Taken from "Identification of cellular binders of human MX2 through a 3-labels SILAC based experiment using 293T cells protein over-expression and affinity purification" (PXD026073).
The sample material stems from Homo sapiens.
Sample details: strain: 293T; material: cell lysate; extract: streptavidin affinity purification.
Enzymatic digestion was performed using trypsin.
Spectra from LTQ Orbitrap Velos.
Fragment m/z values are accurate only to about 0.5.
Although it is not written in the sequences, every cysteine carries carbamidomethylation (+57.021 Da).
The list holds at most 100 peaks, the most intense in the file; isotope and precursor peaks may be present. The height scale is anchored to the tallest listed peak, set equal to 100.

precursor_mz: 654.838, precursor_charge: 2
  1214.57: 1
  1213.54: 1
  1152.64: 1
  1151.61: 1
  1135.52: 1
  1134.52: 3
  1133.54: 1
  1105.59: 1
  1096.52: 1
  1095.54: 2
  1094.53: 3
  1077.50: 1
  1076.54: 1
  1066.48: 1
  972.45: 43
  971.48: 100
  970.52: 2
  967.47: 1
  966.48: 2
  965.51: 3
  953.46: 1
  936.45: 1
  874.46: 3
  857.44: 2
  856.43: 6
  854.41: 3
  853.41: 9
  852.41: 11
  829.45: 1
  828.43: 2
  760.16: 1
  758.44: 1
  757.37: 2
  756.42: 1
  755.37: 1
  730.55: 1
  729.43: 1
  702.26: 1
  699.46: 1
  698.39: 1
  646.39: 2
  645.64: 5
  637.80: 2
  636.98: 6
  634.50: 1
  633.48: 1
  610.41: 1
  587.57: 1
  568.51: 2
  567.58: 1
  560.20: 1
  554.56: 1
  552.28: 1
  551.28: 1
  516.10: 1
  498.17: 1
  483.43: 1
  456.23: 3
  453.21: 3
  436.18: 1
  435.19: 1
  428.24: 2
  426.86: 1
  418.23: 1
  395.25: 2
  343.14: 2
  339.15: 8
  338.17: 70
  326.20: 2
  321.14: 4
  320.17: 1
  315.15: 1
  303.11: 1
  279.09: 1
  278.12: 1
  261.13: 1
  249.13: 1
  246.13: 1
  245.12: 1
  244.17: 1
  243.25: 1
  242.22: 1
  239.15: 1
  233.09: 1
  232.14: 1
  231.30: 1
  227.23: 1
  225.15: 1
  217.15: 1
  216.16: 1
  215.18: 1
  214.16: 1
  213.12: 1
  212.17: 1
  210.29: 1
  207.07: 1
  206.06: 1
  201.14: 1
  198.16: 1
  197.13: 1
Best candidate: GRELPGFVN(deam)YR
Probability correct: 0.99
Next best: none close
Chemical formula: C59H89N17O17; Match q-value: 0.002; Source protein: Interferon-induced GTP-binding protein Mx1 (MX1, P20591); Location: 442-452; Protein's organism: Homo sapiens; Observed mass: 1307.661 Da; Residues whose order the peaks leave open: G1-E3, P5-F7
Marked peaks: 321.14 = y2-NH3; 326.20 = b3-NH3; 338.17 = y2; 343.14 = b3; 453.21 = y3; 456.23 = b4; 757.37 = b7; 758.44 = b7 isotope; 828.43 = a8; 853.41 = y7; 854.41 = y7 isotope; 856.43 = b8; 857.44 = b8 isotope; 971.48 = b9; 972.45 = b9 isotope; 1134.52 = b10; 1135.52 = b10 isotope